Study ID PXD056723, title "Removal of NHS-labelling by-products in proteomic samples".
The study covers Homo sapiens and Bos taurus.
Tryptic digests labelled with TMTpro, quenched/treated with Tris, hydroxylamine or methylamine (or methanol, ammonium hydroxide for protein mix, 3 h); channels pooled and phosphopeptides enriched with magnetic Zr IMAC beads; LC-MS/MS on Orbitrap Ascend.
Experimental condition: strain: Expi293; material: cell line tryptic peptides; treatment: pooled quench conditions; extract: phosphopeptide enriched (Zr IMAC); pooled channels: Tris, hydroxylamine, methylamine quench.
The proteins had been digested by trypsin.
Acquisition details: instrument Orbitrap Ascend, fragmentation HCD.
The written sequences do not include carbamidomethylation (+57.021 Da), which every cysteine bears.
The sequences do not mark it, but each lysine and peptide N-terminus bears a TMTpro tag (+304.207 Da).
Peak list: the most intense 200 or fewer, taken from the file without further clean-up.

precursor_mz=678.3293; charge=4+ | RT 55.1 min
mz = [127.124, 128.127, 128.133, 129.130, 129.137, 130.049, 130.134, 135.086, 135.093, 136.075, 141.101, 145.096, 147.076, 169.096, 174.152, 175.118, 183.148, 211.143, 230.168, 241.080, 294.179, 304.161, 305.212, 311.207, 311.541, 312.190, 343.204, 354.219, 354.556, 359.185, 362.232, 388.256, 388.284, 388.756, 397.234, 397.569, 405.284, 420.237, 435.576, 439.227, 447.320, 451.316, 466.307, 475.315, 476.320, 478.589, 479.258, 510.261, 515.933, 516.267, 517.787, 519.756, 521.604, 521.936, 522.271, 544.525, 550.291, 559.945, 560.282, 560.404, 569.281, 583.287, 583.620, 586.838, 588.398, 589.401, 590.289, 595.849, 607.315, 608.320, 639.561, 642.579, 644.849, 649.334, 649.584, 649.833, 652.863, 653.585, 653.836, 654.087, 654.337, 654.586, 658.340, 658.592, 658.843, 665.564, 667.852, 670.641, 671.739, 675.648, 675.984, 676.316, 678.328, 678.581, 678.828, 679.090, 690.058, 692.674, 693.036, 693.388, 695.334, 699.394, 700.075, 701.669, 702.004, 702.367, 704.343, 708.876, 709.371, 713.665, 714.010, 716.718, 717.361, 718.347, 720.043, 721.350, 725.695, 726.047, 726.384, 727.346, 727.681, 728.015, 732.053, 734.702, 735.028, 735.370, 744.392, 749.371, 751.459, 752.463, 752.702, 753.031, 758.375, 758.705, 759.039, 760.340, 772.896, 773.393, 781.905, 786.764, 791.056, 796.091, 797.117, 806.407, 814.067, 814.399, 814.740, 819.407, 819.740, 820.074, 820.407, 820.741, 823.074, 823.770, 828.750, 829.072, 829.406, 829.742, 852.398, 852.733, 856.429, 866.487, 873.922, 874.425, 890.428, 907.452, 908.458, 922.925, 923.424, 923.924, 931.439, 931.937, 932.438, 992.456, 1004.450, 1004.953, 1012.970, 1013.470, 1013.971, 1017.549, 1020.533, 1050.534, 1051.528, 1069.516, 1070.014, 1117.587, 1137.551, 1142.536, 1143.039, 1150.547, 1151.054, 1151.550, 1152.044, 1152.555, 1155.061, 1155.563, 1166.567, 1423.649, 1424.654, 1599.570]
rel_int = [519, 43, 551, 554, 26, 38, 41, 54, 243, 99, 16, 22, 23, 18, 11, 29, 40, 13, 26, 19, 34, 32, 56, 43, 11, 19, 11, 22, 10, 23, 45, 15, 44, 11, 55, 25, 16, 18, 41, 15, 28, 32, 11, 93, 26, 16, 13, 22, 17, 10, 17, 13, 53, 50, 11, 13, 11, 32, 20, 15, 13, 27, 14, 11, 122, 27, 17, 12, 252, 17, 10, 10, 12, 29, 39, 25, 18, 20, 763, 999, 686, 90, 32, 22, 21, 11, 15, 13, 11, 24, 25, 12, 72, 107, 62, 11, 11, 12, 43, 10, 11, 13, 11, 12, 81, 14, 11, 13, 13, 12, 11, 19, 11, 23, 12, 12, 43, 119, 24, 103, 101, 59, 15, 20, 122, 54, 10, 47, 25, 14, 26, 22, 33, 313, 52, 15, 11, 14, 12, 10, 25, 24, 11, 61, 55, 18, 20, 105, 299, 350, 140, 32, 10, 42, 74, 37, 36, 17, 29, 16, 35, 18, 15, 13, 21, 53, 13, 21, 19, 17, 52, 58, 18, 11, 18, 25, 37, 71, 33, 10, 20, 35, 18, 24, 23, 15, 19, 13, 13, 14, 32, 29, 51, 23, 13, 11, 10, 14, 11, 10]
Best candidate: GLLYDS[+79.9663]DEEDEERPARK
Confidence in the match: 0.99
Next best: nothing close
Formula: C100[13C]14H183N26[15N]4O43P; Calculated monoisotopic mass: 2709.3144 Da; Error: -9.7 ppm; Protein: DNA replication licensing factor MCM2 (MCM2, P49736); Protein's organism: Homo sapiens; Observed mass: 2709.288 Da
Peak identities:
  451.316 y_1
  388.256 y_4^2
  466.307 y_5^2
  311.207 y_5^3
  354.219 y_6^3
  397.234 y_7^3
  652.863 y_8^2
  435.576 y_8^3
  478.589 y_9^3
  781.905 y_10^2
  521.604 y_10^3
  559.945 y_11^3
  362.232 b_1
  475.315 b_2
  588.398 b_3
  751.459 b_4
  866.487 b_5
  589.401 y_2-H2O
  586.838 y_7-NH3^2
  772.896 y_10-H2O^2
  773.393 y_10-NH3^2
  873.922 y_12-H3PO4^2
  931.439 y_13-H3PO4^2
  1012.970 y_14-H3PO4^2
  1069.516 y_15-H3PO4^2
  1050.534 b_7-H3PO4
  1423.649 b_10-H3PO4
  447.320 a_2
  560.404 a_3
  653.836 prec-H3PO4^4
  678.328 prec^4
  136.075 Y immonium
  305.212 whole tag
  127.124 tag reporter
  128.127 tag reporter
  128.133 tag reporter
  129.130 tag reporter
  129.137 tag reporter
  130.134 tag reporter
  311.541 y_5^3 iso1
  354.556 y_6^3 iso1
  388.756 y_4^2 iso1
  397.569 y_7^3 iso1
  476.320 b_2 iso1
  521.936 y_10^3 iso1
  522.271 y_10^3 iso2
  560.282 y_11^3 iso1
  654.087 prec-H3PO4^4 iso1
  654.337 prec-H3PO4^4 iso2
  654.586 prec-H3PO4^4 iso3
  678.581 prec^4 iso1
  678.828 prec^4 iso2
  752.463 b_4 iso1
  874.425 y_12-H3PO4^2 iso1
  931.937 y_13-H3PO4^2 iso1
  932.438 y_13-H3PO4^2 iso2
  1013.470 y_14-H3PO4^2 iso1
  1013.971 y_14-H3PO4^2 iso2
  1051.528 b_7-H3PO4 iso1
  1070.014 y_15-H3PO4^2 iso1
  1424.654 b_10-H3PO4 iso1